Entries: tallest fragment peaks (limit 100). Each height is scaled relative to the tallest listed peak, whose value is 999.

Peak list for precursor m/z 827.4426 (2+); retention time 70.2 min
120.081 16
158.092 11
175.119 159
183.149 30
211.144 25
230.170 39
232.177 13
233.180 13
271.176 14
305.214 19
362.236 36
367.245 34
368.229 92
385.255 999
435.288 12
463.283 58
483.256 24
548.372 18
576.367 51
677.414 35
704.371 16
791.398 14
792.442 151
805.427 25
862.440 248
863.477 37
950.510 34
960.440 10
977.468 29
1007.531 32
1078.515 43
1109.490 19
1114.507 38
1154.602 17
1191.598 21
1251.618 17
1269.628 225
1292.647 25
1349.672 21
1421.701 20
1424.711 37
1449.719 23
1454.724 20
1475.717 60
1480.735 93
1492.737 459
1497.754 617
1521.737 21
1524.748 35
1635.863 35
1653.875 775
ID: [TMTpro]-GTITDASGFDPLR - confident
Modifications: a TMTpro tag on the N-terminus | Calculated monoisotopic mass: 1652.8694 Da | Precursor error: +0.7 ppm | Explained intensity: 68% | Bond coverage: 11 of 12 | Precursor neutral mass: 1652.871 Da | Stretches of unproven order: P11-L12
Peak identities:
immonium F	120.081
y1-NH3	158.092
y1	175.119
int. PL-CO	183.149
int. PL	211.144
y2-NH3	271.176
cleaved tag	305.214
b1	362.236
y3-H2O	367.245
y3-NH3	368.229
y3	385.255
a2	435.288
b2	463.283
y4-NH3	483.256
a3	548.372
b3	576.367
b4	677.414
y6	704.371
y7	791.398
b5	792.442
y8	862.440
b6	863.477
b7	950.510
y9-NH3	960.440
y9	977.468
b8	1007.531
y10	1078.515
b9	1154.602
y11	1191.598
b10-H2O	1251.618
b10	1269.628
y12	1292.647
p	1653.875

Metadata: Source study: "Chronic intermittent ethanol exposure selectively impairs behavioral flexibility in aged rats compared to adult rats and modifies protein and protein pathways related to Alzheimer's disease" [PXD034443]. Organism of origin: Rattus norvegicus. Conditions of this sample: material: hippocampus; time: young adult (8 weeks old at start); tmt mix: ethanol gavage and water gavage rats; fraction: 21. The digestion used trypsin. The mass spectrometer was Q Exactive HF.